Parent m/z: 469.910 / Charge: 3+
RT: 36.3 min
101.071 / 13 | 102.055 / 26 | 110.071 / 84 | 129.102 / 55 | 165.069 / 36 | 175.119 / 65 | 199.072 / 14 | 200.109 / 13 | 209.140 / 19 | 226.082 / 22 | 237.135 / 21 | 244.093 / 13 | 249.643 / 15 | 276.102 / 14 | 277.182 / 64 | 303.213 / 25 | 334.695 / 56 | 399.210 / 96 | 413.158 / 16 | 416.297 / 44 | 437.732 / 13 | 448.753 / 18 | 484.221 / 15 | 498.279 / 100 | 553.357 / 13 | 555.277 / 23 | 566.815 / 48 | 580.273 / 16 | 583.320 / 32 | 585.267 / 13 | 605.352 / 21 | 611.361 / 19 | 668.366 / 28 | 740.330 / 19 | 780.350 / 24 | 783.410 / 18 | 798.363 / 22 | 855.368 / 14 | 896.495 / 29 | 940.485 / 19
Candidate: M[Oxidation]QHVIDDHLKR - 99%
Theoretical neutral mass: 1406.7089 Da; Precursor neutral mass: 1406.708 Da
Peak assignments: 498.28 y8++ | 110.07 imm(H) | 175.12 y1 | 277.18 y4++ | 334.70 y5++ | 566.82 y9++ | 416.30 y3 | 896.50 y7 | 303.21 y2 | 237.14 internal HV | 209.14 internal HV-CO | 448.75 y7++ | 783.41 y6 | 413.16 b3 | 276.10 b2 | 855.37 b7 | 101.07 imm(Q) | 553.36 y4
Likely also present: ENPKEAEIVSHR, charge 3, m/z 470.24; its peaks: 244.09 b2 | 399.21 y3 | 611.36 y5 | 798.36 b7 | 940.49 y8

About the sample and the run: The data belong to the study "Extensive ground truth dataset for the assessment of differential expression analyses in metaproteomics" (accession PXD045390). The proteins had been digested by trypsin. Mass spectrometer: Orbitrap Exploris 480. Fragmentation method: HCD.